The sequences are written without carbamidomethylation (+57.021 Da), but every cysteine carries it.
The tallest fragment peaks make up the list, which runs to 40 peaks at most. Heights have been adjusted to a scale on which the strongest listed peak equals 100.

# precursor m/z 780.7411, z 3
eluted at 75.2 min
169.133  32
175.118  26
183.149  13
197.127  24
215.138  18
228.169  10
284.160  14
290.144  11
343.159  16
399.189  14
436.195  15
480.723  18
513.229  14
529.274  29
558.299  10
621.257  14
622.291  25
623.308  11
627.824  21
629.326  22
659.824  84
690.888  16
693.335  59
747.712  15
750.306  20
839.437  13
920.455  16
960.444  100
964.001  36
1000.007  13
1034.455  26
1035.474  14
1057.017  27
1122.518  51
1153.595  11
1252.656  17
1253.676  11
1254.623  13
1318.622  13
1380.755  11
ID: VKDAPLKEIEEKPLEMAEDR
Match confidence: 0.90
Competing matches: none in contention
Modified residues: none | Protein: DinB-like domain-containing protein (BATR1942_13330, A0ABM5M0Q0) | Residues: 72-91 | Species: Bacillus atrophaeus
Annotation:
| m/z | ion |
|---|---|
| 175.118 | y1 |
| 228.169 | b2 |
| 290.144 | y2 |
| 480.723 | y8^2+ |
| 621.257 | y5 |
| 690.888 | b12^2+ |
| 747.712 | y19^3+ |
| 750.306 | y6 |
| 960.444 | y8 |
| 964.001 | y16^2+ |
| 1057.017 | y18^2+ |
| 1252.656 | b11 |
| 1380.755 | b12 |
Apparently also in the isolation window: ELPVSDNIASVNM[+15.9949]R, 2+, precursor 780.89. Ions: y3 436.195, y5 622.291, y6 693.335, y8 920.455, y10 1122.518

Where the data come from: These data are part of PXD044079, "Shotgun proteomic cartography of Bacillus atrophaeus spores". Organism of origin: Bacillus atrophaeus ATCC 9372. Shotgun proteomics was used to catalogue the proteome of Bacillus atrophaeus spores, a biological indicator used to test decontamination procedures. Four spore protein samples were analysed. Conditions of this sample: strain: ATCC 9372; material: spores; extract: SDS-PAGE single band, trypsin digest. Digestion: trypsin. Note that the instrument was Q Exactive HF.